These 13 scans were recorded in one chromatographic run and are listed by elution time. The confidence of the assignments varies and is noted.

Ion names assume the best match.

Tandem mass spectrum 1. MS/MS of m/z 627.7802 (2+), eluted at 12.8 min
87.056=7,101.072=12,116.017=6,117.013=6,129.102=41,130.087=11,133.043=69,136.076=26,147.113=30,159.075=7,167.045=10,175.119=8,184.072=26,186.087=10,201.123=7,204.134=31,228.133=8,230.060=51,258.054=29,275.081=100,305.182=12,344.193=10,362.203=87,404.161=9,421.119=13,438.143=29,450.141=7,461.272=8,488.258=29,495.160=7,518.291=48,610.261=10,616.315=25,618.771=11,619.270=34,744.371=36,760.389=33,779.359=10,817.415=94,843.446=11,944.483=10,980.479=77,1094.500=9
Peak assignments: no ion series assigned
Peptide: none found
Neutral mass: 1253.546 Da

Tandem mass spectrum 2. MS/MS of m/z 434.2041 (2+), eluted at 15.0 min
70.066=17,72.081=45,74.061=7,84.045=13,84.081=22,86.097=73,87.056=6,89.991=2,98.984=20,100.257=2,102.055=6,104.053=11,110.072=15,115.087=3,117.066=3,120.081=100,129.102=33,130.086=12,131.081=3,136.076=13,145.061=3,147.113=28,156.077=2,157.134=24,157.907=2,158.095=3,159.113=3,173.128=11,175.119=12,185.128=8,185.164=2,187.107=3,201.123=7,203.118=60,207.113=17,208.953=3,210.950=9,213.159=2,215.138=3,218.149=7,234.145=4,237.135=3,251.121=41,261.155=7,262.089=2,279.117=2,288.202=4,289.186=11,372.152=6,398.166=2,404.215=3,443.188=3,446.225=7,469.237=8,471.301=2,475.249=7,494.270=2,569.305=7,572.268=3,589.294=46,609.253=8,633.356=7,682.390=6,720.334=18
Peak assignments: y1 at 147.113, y2 at 218.149, y3 at 289.186, y4 at 404.215, y5 at 475.249, y6 at 589.294, y7 at 720.334, b2 at 279.117, y1-H2O at 129.102, y1-NH3 at 130.086, y2-NH3 at 201.123, y6-NH3 at 572.268, a2 at 251.121, internal NADA at 372.152, immonium K-NH3 at 84.081, immonium N at 87.056, immonium M at 104.053, immonium F at 120.081
Peptide: FMNADAAK
Chance of being right: 0.99
Other candidates: none
Explained intensity: 44% | Neutral mass: 866.394 Da

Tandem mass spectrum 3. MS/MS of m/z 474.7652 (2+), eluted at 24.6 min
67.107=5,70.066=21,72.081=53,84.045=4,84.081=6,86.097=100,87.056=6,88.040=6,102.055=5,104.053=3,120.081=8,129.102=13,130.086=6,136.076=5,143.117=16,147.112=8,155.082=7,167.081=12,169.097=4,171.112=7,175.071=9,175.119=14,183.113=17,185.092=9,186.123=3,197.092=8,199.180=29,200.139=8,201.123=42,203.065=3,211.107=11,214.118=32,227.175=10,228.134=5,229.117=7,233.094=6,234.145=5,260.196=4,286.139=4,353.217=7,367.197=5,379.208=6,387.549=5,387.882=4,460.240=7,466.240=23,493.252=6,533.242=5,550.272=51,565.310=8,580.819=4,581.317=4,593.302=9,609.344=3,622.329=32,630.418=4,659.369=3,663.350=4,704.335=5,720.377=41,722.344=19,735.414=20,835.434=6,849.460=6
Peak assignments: y1 at 175.119, y4 at 466.240, y5 at 565.310, y6 at 622.329, y7 at 735.414, y8 at 849.460, b2 at 214.118, b2-NH3 at 197.092, b4-NH3 at 367.197, a2 at 186.123, internal VGA at 228.134, immonium V at 72.081, immonium L/I at 86.097, immonium N at 87.056, immonium Y at 136.076
Peptide: VNLGVGAYR
Chance of being right: 0.90
Other candidates: none
Explained intensity: 40% | Neutral mass: 947.516 Da

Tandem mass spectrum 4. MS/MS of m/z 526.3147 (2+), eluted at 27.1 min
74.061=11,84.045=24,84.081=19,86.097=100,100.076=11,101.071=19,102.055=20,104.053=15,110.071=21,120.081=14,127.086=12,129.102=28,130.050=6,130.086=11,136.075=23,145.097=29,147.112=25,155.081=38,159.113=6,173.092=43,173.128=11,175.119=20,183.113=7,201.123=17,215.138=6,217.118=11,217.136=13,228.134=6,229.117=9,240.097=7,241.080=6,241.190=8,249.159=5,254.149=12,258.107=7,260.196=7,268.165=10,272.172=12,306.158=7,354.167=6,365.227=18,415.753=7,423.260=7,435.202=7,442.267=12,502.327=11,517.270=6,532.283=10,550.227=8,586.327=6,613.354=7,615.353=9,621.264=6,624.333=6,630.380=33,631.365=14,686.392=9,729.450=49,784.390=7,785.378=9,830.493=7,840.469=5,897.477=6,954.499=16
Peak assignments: no ion series assigned
Peptide: not identified
Neutral mass: 1050.615 Da

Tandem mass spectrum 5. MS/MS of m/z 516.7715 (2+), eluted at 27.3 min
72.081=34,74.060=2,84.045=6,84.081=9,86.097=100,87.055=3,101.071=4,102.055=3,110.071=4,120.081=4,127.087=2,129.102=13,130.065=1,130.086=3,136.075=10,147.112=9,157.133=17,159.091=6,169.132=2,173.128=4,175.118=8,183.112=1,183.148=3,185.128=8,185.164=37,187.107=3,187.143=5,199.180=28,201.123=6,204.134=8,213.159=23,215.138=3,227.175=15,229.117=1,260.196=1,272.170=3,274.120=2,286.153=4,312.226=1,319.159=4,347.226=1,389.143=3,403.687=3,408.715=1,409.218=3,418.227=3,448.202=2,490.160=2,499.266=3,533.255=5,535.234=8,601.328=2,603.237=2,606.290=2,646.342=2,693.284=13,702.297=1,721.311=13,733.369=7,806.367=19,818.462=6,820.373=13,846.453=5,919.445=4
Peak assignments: y1 at 147.112, y2 at 204.134, y4 at 448.202, y5 at 535.234, y6 at 721.311, b2 at 213.159, b3 at 312.226, y1-H2O at 129.102, y1-NH3 at 130.086, y2-NH3 at 187.107, a2 at 185.164, internal WS at 274.120, internal VW at 286.153, internal WSD at 389.143, immonium V at 72.081, immonium E-H2O at 84.045, immonium K-NH3 at 84.081, immonium L/I at 86.097, immonium E at 102.055, immonium W at 159.091
Peptide: VLVWSDEGK
Chance of being right: 0.90
Other candidates: none
Explained intensity: 55% | Neutral mass: 1031.528 Da

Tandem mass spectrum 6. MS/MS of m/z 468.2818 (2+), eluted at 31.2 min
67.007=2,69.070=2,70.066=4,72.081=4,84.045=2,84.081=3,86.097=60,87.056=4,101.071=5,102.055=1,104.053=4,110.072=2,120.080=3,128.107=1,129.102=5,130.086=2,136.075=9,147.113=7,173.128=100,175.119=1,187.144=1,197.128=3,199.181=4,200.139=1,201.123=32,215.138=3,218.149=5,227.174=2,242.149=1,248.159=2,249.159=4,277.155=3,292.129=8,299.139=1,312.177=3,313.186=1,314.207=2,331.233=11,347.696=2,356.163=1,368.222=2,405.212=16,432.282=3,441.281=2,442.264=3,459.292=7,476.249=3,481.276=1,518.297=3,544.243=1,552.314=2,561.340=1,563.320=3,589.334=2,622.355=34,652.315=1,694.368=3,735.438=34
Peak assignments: y1 at 147.113, y3 at 331.233, y5 at 622.355, y6 at 735.438, y6++ at 368.222, b2 at 201.123, b3 at 314.207, b4 at 442.264, y1-H2O at 129.102, y1-NH3 at 130.086, a2 at 173.128, internal LQ at 242.149, internal QY at 292.129, internal LQY at 405.212, internal LQYA at 476.249, immonium Q-NH3 at 84.045, immonium K-NH3 at 84.081, immonium L/I at 86.097, immonium Q at 101.071, immonium Y at 136.075
Peptide: LSLQYALK
Chance of being right: 0.35
Other candidates: something unlisted - 0.65
Neutral mass: 934.549 Da

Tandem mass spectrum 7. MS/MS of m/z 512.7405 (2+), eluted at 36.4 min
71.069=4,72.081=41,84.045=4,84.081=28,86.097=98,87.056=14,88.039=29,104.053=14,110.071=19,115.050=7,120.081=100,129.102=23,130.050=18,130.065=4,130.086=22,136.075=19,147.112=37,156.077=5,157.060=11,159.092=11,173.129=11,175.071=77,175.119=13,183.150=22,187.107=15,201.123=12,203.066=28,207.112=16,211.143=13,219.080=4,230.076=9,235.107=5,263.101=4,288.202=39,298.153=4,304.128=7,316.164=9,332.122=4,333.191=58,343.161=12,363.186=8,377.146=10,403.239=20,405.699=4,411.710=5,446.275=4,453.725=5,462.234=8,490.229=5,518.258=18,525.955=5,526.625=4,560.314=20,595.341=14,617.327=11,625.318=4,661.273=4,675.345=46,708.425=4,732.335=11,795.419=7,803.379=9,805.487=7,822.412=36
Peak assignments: y1 at 147.112, y2 at 333.191, y3 at 446.275, y4 at 560.314, y5 at 675.345, y6 at 822.412, y6++ at 411.710, b2 at 203.066, y1-H2O at 129.102, y1-NH3 at 130.086, y2-NH3 at 316.164, b3-H2O at 332.122, a1 at 88.039, a2 at 175.071, internal SF-CO at 207.112, internal DN at 230.076, internal SF at 235.107, internal FD at 263.101, internal DNI at 343.161, internal FDN at 377.146, internal FDNI at 490.229, immonium K-NH3 at 84.081, immonium L/I at 86.097, immonium N at 87.056, immonium F at 120.081, immonium W at 159.092
Peptide: DSFDNIWK
Chance of being right: 0.95
Other candidates: none
Explained intensity: 62% | Neutral mass: 1023.466 Da

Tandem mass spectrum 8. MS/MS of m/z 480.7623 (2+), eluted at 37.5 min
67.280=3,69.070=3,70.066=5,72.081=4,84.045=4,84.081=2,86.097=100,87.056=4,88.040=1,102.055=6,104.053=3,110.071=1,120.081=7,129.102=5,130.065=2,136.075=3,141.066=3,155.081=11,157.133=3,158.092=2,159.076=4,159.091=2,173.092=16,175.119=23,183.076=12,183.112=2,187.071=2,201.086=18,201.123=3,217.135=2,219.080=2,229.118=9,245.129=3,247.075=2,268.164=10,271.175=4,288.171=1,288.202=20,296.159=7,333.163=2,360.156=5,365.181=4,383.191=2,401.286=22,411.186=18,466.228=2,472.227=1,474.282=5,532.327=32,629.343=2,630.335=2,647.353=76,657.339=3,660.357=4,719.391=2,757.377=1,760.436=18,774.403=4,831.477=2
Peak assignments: y1 at 175.119, y2 at 288.202, y3 at 401.286, y4 at 532.327, y5 at 647.353, y6 at 760.436, y7 at 831.477, b2 at 201.086, y1-NH3 at 158.092, y2-NH3 at 271.175, y5-H2O at 629.343, b2-H2O at 183.076, b3-H2O at 296.159, b4-H2O at 411.186, a1 at 102.055, a2 at 173.092, internal ID-CO at 201.123, internal ML-CO at 217.135, internal DM-CO at 219.080, internal ID at 229.118, internal ML at 245.129, internal DM at 247.075, internal IDM at 360.156, immonium E-H2O at 84.045, immonium L/I at 86.097, immonium D at 88.040, immonium M at 104.053
Peptide: EAIDMLLR
Chance of being right: 0.99
Other candidates: none
Explained intensity: 79% | Neutral mass: 959.510 Da

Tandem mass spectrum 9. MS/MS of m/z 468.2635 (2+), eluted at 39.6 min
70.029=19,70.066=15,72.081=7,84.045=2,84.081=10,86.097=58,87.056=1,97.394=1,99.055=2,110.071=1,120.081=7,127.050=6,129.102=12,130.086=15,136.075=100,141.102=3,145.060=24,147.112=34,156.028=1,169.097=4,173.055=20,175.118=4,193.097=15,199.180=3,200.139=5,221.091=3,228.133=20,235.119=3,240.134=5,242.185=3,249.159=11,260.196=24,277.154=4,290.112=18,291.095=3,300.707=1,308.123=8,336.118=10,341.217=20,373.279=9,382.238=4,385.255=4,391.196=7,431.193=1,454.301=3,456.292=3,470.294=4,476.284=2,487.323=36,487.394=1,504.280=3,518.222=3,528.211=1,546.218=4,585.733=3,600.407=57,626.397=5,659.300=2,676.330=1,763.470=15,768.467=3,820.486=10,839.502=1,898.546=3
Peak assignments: y1 at 147.112, y2 at 260.196, y3 at 373.279, y4 at 487.323, y5 at 600.407, y5++ at 300.707, b2 at 221.091, b3 at 336.118, b6 at 676.330, y1-H2O at 129.102, y1-NH3 at 130.086, y2-H2O at 242.185, y4-NH3 at 470.294, b4-H2O at 431.193, b5-NH3 at 546.218, b6-NH3 at 659.300, a2 at 193.097, a3 at 308.123, internal IN-CO at 200.139, internal IN at 228.133, internal INI at 341.217, internal INII at 454.301, immonium K-NH3 at 84.081, immonium L/I at 86.097, immonium N at 87.056, immonium Y at 136.075
Peptide: GYDINIIK
Chance of being right: 0.95
Other candidates: none
Explained intensity: 66% | Neutral mass: 934.512 Da

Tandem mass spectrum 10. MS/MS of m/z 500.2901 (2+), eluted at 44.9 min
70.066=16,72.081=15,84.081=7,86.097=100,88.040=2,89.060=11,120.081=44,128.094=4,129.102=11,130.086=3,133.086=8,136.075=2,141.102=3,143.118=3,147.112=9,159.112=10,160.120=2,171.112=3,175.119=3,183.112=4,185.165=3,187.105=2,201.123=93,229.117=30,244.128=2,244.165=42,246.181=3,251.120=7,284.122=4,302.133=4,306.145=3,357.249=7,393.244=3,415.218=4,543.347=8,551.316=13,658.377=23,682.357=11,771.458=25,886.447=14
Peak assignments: y1 at 147.112, y2 at 244.165, y3 at 357.249, y5 at 543.347, y6 at 658.377, y7 at 771.458, b2 at 229.117, y1-H2O at 129.102, y1-NH3 at 130.086, a1 at 88.040, a2 at 201.123, internal SV-CO at 159.112, internal SV at 187.105, internal DSV-H2O at 284.122, internal DSV at 302.133, internal LDSV at 415.218, immonium P at 70.066, immonium V at 72.081, immonium K-NH3 at 84.081, immonium L/I at 86.097
Peptide: DLLDSVLPK
Chance of being right: 0.90
Other candidates: none
Explained intensity: 74% | Neutral mass: 998.566 Da

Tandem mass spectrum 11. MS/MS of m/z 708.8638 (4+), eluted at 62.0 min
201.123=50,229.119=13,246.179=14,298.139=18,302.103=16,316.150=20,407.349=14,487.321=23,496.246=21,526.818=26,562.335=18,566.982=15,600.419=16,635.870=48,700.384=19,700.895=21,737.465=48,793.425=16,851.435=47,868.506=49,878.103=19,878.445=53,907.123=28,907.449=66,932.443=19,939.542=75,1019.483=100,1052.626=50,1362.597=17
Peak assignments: no ion series assigned
Peptide: unidentified
Neutral mass: 2831.426 Da

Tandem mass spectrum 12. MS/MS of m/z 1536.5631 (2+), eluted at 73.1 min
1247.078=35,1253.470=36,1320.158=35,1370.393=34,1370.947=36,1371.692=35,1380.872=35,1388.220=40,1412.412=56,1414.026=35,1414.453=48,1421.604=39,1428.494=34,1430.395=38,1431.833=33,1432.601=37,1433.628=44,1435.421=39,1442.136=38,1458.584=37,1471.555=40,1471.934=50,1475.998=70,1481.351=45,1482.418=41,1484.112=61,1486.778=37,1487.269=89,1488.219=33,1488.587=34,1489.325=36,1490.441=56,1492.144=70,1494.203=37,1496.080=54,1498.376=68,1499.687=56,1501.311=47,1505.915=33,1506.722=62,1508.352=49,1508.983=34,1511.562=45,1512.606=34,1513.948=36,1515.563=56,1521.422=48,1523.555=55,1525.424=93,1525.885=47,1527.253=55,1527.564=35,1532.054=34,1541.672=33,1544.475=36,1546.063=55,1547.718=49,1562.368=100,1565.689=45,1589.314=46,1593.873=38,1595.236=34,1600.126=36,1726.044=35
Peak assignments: no ion series assigned
Peptide: no reliable match
Neutral mass: 3071.112 Da

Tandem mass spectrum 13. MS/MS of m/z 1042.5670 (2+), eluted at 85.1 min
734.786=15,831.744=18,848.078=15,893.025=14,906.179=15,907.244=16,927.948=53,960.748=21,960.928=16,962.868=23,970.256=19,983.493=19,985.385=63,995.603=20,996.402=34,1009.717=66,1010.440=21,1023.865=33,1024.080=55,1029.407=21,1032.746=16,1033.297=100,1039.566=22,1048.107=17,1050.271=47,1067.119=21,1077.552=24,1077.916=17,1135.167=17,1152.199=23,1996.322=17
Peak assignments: no ion series assigned
Peptide: unknown
Neutral mass: 2083.119 Da

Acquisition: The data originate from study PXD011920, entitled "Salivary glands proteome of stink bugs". Sample details: material: salivary glands (mature females); extract: soluble protein, trypsin digest. The digest was prepared with trypsin. Data acquired on Q Exactive Plus.